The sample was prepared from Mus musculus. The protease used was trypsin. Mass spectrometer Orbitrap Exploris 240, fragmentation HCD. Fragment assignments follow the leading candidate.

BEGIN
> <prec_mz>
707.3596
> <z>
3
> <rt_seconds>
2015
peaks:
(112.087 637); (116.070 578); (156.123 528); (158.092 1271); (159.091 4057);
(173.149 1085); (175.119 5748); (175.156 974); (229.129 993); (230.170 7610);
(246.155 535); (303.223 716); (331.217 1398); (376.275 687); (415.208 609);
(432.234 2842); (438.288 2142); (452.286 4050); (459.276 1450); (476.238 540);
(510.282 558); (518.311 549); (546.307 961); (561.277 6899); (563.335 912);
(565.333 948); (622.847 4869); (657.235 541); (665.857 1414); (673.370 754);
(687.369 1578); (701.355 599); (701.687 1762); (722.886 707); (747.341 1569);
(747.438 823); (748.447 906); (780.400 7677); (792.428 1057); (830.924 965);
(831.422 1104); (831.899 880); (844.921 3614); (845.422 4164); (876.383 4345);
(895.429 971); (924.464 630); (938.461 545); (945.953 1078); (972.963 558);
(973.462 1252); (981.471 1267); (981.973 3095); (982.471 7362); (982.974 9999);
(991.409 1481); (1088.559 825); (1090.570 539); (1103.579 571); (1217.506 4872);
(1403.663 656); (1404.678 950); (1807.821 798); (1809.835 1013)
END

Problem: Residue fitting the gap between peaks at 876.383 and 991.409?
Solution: That is a gap of 115.026, so it matches aspartate (D) (residue mass 115.027).

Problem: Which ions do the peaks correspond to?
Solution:
m/z 175.12: y1 +R
m/z 246.16: y2 +A
m/z 432.23: y3 +W
m/z 561.28: y4 +E
m/z 747.34: y6 +AD
m/z 876.38: y7 +E
m/z 991.41: y8 +D
m/z 1217.51: y10 +PE
m/z 895.43: y13++ +QSK(tmt)
m/z 331.22: b1 +(tmt)-T
m/z 459.28: b2 +Q
m/z 546.31: b3 +S
m/z 452.29: b4++ +K(tmt)
m/z 565.33: b6++ +PE
m/z 622.85: b7++ +D
m/z 687.37: b8++ +E
m/z 722.89: b9++ +A
m/z 780.40: b10++ +D
m/z 844.92: b11++ +E
m/z 158.09: y1-NH3
m/z 229.13: y2-NH3
m/z 415.21: y3-NH3
m/z 303.22: a1
m/z 518.31: a3
m/z 701.36: precursor-H2O+++
m/z 701.69: precursor-NH3+++
m/z 657.24: internal PEDEAD
m/z 112.09: R-NH3 immonium
m/z 159.09: W immonium
m/z 230.17: cleaved tag
m/z 845.42: b11++ M+1

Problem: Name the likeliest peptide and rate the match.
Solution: (tmt)-TQSK(tmt)PEDEADEWAR
How sure: high

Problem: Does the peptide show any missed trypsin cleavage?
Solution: No.

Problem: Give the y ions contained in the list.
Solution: y1, y2, y3, y4, y6, y7, y8, y10 and y13.

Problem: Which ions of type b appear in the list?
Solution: b1, b2, b3, b4, b6, b7, b8, b9, b10 and b11.